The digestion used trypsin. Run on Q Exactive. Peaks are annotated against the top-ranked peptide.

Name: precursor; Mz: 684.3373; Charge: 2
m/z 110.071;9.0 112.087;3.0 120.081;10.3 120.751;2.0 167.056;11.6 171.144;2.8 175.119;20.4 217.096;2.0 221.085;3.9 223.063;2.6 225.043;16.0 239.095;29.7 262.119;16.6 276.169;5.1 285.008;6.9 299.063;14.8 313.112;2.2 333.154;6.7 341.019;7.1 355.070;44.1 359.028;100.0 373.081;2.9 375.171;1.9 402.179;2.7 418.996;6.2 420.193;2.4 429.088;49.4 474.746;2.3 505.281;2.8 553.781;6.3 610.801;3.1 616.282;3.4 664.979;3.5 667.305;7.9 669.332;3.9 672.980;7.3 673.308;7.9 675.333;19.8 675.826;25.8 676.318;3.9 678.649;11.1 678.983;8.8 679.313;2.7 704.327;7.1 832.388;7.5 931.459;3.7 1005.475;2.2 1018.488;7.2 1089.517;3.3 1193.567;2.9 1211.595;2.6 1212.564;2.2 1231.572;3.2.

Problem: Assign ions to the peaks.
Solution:
175.119,y1
505.281,y4
474.746,y8^2
553.781,y10^2
610.801,y11^2
262.119,b2
333.154,b3
420.193,b4
1193.567,b11
704.327,y6-NH3
832.388,y7-NH3
931.459,y8-NH3
1018.488,y9-NH3
1089.517,y10-NH3
402.179,b4-H2O
675.333,prec-H2O^2
675.826,prec-NH3^2
112.087,imm. R-NH3
120.081,imm. F

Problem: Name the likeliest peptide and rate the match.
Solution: FNASVQSESSRR
Probability: 99%

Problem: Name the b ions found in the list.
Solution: b2, b3, b4 and b11.